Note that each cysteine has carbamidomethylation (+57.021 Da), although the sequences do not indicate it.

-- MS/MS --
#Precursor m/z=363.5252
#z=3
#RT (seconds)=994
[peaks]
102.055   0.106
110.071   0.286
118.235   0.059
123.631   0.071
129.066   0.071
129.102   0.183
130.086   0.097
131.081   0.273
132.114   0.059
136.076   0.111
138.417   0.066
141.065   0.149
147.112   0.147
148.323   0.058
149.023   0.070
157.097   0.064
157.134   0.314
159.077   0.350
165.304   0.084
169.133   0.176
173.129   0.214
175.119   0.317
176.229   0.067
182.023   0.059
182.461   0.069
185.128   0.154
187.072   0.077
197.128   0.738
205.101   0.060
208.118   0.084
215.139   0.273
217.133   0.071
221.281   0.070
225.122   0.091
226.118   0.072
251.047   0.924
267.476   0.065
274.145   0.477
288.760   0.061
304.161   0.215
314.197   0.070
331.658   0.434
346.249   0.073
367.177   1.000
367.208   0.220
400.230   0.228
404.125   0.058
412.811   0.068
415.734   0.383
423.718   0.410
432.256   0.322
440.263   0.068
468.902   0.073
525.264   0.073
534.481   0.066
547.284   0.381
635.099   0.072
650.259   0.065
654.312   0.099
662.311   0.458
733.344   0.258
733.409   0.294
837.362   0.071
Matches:
- ELLADDKER, 99%
Chemical formula: C45H77N13O18; Precursor error: +2.6 ppm; From protein: Anthranilate synthase component 1 (trpE, P9WFX3); Residues: 341-349; Organism: Mycobacterium tuberculosis; Order not fixed by the main ion series: E1-L2
Assignments:
* 175.119 = y1
* 304.161 = y2
* 432.256 = y3
* 547.284 = y4
* 274.145 = y4++
* 662.311 = y5
* 331.658 = y5++
* 733.344 = y6
* 367.177 = y6++
* 423.718 = y7++
* 208.118 = y3-NH3++
* 225.122 = b2-H2O
* 102.055 = a1
* 215.139 = a2

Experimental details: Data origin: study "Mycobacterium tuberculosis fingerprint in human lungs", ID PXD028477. Species in the dataset: Homo sapiens and Mycobacterium tuberculosis H37Rv. Conditions of this sample: material: exhaled breath condensate; extract: total protein, trypsin digest. Proteolysis: trypsin. MS/MS acquired on Q Exactive HF-X.